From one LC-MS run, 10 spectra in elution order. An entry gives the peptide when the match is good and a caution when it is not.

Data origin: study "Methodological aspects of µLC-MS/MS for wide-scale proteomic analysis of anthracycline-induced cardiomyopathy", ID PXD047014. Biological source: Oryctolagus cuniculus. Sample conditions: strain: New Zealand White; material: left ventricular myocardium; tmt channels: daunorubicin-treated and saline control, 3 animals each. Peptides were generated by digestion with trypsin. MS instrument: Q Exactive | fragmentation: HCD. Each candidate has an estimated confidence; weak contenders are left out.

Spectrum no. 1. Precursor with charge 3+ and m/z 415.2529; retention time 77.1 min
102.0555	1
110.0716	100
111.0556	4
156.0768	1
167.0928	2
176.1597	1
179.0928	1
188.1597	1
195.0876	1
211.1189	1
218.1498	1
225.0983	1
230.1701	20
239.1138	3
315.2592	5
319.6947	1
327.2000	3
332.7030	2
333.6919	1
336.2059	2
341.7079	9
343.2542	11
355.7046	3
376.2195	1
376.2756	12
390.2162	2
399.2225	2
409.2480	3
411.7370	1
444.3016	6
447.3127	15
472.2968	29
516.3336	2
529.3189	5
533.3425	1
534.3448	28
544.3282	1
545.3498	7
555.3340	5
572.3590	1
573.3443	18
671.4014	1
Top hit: [TMT6plex]-LETHSAK[TMT6plex] (confidence 99%)
Source protein: KAT8 regulatory NSL complex subunit 1 like (KANSL1L, G1SRD2)
Ion assignments: immonium E at 102.0555, immonium H at 110.0716, internal TH-CO at 211.1189, internal HS at 225.0983, whole tag at 230.1701, internal TH at 239.1138, a1 at 315.2592, y4-H2O++ at 327.2000, y4++ at 336.2059, b1 at 343.2542, b4++ at 355.7046, y1 at 376.2756, b5-H2O++ at 390.2162, b5++ at 399.2225, precursor-H2O+++ at 409.2480, a2 at 444.3016, y2 at 447.3127, b2 at 472.2968, y3-H2O at 516.3336, y3 at 534.3448, a3 at 545.3498, b3-H2O at 555.3340, b3 at 573.3443, y4 at 671.4014

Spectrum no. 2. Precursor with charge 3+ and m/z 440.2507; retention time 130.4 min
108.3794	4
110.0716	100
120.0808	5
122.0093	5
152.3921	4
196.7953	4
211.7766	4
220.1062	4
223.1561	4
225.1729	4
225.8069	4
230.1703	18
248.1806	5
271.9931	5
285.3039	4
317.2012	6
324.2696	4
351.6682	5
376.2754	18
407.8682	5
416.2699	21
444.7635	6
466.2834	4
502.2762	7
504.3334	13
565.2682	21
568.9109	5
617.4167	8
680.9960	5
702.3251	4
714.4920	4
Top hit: [TMT6plex]-SVC[Methylthio]HLQK[TMT6plex] (confidence 99%)
Source protein: Annexin (ICE2, A0A5F9DEV8)
Ion assignments: immonium H at 110.0716, whole tag at 230.1703, b1 at 317.2012, b4++ at 351.6682, y1 at 376.2754, b2 at 416.2699, y2 at 504.3334, b3 at 565.2682, y3 at 617.4167, b4 at 702.3251

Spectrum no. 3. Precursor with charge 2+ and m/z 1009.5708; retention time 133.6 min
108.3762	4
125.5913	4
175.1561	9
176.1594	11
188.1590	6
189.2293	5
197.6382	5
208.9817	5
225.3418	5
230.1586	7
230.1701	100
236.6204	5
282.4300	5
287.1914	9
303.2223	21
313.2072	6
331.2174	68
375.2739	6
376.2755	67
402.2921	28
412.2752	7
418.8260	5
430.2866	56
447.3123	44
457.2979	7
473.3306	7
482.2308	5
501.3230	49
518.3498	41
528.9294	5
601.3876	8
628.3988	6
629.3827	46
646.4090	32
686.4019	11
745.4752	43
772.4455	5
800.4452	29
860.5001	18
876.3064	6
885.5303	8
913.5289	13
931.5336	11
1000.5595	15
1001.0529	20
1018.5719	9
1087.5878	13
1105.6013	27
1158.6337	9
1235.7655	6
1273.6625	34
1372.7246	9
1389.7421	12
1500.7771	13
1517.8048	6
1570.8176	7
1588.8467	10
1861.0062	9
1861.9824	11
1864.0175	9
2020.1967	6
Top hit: [TMT6plex]-TVAQGNLSSADVQAAK[TMT6plex] (confidence 99%)
Ion assignments: whole tag at 230.1701, a1 at 303.2223, b1 at 331.2174, y1 at 376.2755, a2 at 402.2921, b2-H2O at 412.2752, b2 at 430.2866, y2 at 447.3123, a3 at 473.3306, b3 at 501.3230, y3 at 518.3498, a4 at 601.3876, y4-H2O at 628.3988, b4 at 629.3827, y4 at 646.4090, b5 at 686.4019, y5 at 745.4752, a6 at 772.4455, b6 at 800.4452, y6 at 860.5001, a7 at 885.5303, b7 at 913.5289, y7 at 931.5336, b8 at 1000.5595, precursor-NH3++ at 1001.0529, y8 at 1018.5719, b9 at 1087.5878, y9 at 1105.6013, b10 at 1158.6337, b11 at 1273.6625, b12 at 1372.7246, y12 at 1389.7421, b13 at 1500.7771, y13 at 1517.8048, y14 at 1588.8467

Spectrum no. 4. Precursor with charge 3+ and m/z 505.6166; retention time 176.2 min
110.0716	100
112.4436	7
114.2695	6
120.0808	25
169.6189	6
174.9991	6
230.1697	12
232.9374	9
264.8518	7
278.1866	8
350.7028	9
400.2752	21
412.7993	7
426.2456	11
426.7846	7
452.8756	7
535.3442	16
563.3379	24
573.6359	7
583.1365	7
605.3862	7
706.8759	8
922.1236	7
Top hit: [TMT6plex]-LGYHFELPGPR (confidence 90%)
Source protein: Leiomodin-2 (LMOD2, A0A5F9CAR8)
Ion assignments: immonium H at 110.0716, immonium F at 120.0808, whole tag at 230.1697, b4++ at 350.7028, b2 at 400.2752, y4 at 426.2456, a3 at 535.3442, b3 at 563.3379

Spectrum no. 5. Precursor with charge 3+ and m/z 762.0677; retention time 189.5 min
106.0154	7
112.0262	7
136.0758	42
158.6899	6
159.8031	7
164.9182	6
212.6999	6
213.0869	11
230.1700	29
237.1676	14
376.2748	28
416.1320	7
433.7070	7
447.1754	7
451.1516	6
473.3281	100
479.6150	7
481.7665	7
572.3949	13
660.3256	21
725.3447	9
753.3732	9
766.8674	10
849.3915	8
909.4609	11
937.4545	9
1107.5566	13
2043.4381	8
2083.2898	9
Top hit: [TMT6plex]-RPC[Methylthio]FSALGPDETYVPK[TMT6plex] (confidence 90%)
Source protein: Albumin (ALB, P49065)
Ion assignments: immonium Y at 136.0758, internal PD at 213.0869, whole tag at 230.1700, y2++ at 237.1676, y1 at 376.2748, b5++ at 433.7070, y2 at 473.3281, y3 at 572.3949, b10++ at 660.3256, b5-NH3 at 849.3915, a6 at 909.4609, b6 at 937.4545, b8 at 1107.5566

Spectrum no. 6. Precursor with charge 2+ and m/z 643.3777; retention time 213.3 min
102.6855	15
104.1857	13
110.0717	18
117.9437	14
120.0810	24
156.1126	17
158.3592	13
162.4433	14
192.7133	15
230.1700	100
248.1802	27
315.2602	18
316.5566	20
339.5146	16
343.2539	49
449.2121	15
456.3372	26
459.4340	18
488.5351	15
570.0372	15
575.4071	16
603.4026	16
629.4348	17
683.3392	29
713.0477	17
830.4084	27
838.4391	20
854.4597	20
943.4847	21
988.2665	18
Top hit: [TMT6plex]-LLFC[Methylthio]TGK[TMT6plex] (confidence 60%); alternatively [TMT6plex]-LIFC[Methylthio]TGK[TMT6plex] (confidence 20%); alternatively other (confidence 20%)
Ion assignments, taking the likeliest candidate: immonium F at 120.0810, whole tag at 230.1700, a1 at 315.2602, b1 at 343.2539, b2 at 456.3372, a3 at 575.4071, b3 at 603.4026, y4 at 683.3392, y5 at 830.4084, y6 at 943.4847

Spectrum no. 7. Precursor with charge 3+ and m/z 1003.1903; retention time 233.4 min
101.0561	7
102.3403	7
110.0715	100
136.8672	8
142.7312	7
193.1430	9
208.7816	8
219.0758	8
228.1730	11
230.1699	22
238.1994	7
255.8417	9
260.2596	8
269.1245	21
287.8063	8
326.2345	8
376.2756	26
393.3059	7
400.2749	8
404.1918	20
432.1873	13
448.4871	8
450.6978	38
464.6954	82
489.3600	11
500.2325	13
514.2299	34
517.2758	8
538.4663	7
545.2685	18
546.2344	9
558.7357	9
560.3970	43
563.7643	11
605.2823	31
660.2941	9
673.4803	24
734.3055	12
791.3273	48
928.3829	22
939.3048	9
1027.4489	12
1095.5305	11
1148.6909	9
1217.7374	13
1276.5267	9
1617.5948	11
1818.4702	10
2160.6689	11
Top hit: [TMT6plex]-EC[Methylthio]PEGHVVTYTPMAPGNYLIAIK[TMT6plex] (confidence 90%)
Source protein: Filamin C (FLNC, A0A5F9DNN5)
Ion assignments: immonium H at 110.0715, whole tag at 230.1699, internal PGN at 269.1245, y1 at 376.2756, internal PGNY at 432.1873, b6++ at 464.6954, y2 at 489.3600, b7++ at 514.2299, internal PGNYL at 545.2685, y3 at 560.3970, b8++ at 563.7643, b9-H2O++ at 605.2823, y4 at 673.4803, b4 at 734.3055, b5 at 791.3273, b6 at 928.3829, b7 at 1027.4489, y9 at 1217.7374

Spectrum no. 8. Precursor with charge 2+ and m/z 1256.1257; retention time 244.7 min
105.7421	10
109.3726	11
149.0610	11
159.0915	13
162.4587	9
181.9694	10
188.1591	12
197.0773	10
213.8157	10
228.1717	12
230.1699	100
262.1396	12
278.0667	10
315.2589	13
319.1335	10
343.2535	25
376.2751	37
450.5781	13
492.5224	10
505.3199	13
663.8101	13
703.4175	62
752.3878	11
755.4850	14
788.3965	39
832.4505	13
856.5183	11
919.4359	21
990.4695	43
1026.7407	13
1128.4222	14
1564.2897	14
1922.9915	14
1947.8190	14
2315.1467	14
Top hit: [TMT6plex]-IGGSEDMAWLQIC[Methylthio]EPTEK[TMT6plex] (confidence 90%)
Source protein: Myomesin 2 (MYOM2, G1T4T6)
Ion assignments: immonium W at 159.0915, whole tag at 230.1699, a1 at 315.2589, b1 at 343.2535, y1 at 376.2751, y2 at 505.3199, y4 at 703.4175, b6 at 788.3965, b7 at 919.4359, b8 at 990.4695

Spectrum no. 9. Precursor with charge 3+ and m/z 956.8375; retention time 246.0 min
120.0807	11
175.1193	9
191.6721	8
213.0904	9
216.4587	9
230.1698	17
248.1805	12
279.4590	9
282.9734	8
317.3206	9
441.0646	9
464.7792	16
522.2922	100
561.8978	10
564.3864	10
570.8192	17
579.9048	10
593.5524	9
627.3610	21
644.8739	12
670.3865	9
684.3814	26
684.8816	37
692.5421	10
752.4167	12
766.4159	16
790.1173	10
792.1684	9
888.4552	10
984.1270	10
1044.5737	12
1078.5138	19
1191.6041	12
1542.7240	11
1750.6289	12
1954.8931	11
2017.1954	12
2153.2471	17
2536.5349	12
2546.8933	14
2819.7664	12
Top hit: [TMT6plex]-EK[TMT6plex]PDDPLNYFIGGC[Methylthio]AGGLTLGAR (confidence 90%)
Source protein: NADH dehydrogenase [ubiquinone] 1 alpha subcomplex subunit 11 (NDUFA11, G1U3P6)
Ion assignments: immonium F at 120.0807, y1 at 175.1193, whole tag at 230.1698, b4++ at 464.7792, b5++ at 522.2922, b6++ at 570.8192, b7++ at 627.3610, y7-NH3 at 670.3865, b8++ at 684.3814, b8++ M+1 at 684.8816, y12 at 1078.5138, y13 at 1191.6041

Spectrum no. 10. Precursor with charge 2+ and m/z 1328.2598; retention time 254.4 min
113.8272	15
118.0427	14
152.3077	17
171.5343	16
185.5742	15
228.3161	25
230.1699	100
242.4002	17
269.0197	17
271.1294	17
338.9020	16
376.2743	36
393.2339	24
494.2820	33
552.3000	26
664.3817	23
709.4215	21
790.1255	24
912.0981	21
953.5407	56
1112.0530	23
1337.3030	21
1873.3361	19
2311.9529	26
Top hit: [TMT6plex]-YTIGLNETQLGIVAPFWFK[TMT6plex] (confidence 90%)
Source protein: Enoyl-CoA delta isomerase 1, mitochondrial (ECI1, G1U0Y6)
Ion assignments: whole tag at 230.1699, y1 at 376.2743, b1 at 393.2339, b2 at 494.2820, b4 at 664.3817, y3 at 709.4215, y5 at 953.5407